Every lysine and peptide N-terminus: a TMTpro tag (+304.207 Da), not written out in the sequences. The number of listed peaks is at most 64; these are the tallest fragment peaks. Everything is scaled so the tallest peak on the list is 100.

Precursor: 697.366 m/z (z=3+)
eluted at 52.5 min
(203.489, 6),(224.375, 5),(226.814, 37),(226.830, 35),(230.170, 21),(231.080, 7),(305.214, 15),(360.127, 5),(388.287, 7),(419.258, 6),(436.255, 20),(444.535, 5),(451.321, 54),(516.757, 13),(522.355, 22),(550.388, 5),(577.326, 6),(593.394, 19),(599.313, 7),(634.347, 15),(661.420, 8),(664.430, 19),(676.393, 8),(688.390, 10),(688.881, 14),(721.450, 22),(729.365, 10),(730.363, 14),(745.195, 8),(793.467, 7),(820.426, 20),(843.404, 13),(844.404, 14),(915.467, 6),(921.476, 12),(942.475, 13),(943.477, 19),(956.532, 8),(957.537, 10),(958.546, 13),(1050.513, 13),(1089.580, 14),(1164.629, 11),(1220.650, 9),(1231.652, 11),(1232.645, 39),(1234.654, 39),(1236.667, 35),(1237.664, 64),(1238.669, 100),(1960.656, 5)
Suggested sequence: NASGWTEM(ox)TAGAAAK
Confidence: firm, 99%
Modified residues: oxidation on M8
Formula: C77[13C]14H146N20[15N]4O29S
Calculated monoisotopic mass: 2089.0759 Da
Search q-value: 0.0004
Source protein: NADH dehydrogenase I chain G (nuoG, Q6MIR8)
Protein positions: 259-273
Protein's organism: Bdellovibrio bacteriovorus
Residues the ladder does not order: A2-S3, M8-A10
Matched peaks:
- y_1, 451.321
- y_2, 522.355
- y_5, 721.450
- b_5, 820.426
- y_4, 664.430
- y_3, 593.394
- whole tag, 305.214
- b_4, 634.347
- b_7, 1050.513
- b_6, 921.476
- b_1, 419.258
- b_3, 577.326

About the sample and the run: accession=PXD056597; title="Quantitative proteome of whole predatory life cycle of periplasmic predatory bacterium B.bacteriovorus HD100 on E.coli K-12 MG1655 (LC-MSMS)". Taxonomy: Bdellovibrio bacteriovorus HD100. The sample: strain: HD100 and K-12 MG1655; material: cell pellet; genotype: wild type; medium: Ca/HEPES buffer. Enzyme used for proteolysis: trypsin. Instrument = Orbitrap Fusion Lumos.